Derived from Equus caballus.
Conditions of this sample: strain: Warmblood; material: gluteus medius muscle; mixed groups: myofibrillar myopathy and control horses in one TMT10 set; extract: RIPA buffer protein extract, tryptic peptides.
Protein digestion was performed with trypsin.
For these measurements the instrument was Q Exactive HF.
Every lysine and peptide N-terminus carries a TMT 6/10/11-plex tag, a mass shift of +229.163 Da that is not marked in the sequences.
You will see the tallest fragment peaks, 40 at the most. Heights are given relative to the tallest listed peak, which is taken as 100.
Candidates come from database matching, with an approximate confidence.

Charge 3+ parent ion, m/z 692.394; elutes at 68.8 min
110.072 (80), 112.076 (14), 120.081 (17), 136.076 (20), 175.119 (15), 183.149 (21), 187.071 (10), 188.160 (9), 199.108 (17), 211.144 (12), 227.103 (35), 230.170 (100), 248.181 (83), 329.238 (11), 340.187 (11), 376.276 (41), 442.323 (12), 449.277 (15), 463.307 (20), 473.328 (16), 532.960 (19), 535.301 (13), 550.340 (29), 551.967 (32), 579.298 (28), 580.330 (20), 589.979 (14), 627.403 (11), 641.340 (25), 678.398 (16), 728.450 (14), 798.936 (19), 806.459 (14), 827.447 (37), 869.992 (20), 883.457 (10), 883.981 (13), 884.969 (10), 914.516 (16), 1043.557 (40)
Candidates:
  VLNATGEEIIQQSSK | very high
Modifications: only the fixed ones
Molecular formula: C84[13C]8H157N21[15N]2O30
Theoretical neutral mass: 2074.1676 Da
Share of listed intensity explained: 34%
Bond coverage: 11 of 14
Residues whose order the peaks leave open: N3-A4, G6-E7
Peak annotations: 376.28 y1; 463.31 y2; 550.34 y3; 678.40 y4; 806.46 y5; 329.24 b1; 442.32 b2; 627.40 b4; 728.45 b5; 914.52 b7; 1043.56 b8; 230.17 tag ion